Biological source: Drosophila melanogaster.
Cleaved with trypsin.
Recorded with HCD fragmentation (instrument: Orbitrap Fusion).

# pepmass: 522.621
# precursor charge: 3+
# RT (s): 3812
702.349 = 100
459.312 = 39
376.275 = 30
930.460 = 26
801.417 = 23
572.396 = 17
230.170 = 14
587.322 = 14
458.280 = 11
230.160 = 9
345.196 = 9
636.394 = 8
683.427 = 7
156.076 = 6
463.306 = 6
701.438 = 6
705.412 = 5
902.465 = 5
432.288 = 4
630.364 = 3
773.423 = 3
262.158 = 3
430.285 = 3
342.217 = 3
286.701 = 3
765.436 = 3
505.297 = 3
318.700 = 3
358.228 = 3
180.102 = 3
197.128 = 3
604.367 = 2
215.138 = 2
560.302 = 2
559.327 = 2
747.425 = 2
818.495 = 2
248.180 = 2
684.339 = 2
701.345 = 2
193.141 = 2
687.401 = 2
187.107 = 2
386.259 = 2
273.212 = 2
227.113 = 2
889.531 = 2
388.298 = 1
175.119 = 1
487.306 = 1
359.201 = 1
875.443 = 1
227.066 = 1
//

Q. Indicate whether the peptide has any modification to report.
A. Yes. To report: a TMT 6/10/11-plex tag on the N-terminus, oxidation on M8 and a TMT 6/10/11-plex tag on K9.

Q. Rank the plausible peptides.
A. {"(+229.16)-DIEDVEIM(+15.99)K(+229.16)": 0.99}

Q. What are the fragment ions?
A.
y2-CH4SO++	230.160
tag ion	230.170
y2++	262.158
y3-CH4SO++	286.701
y3++	318.700
b1	345.196
y1	376.275
a2	430.285
b2	458.280
y2-CH4SO	459.312
y2-H2O	505.297
a3	559.327
y3-CH4SO	572.396
b3	587.322
y3	636.394
b4-H2O	684.339
y4-CH4SO	701.438
b4	702.349
y4-H2O	747.425
y4	765.436
a5	773.423
b5	801.417
a6	902.465
b6	930.460

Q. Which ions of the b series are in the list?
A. b1, b2, b3, b4, b5 and b6.

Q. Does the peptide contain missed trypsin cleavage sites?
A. There are none.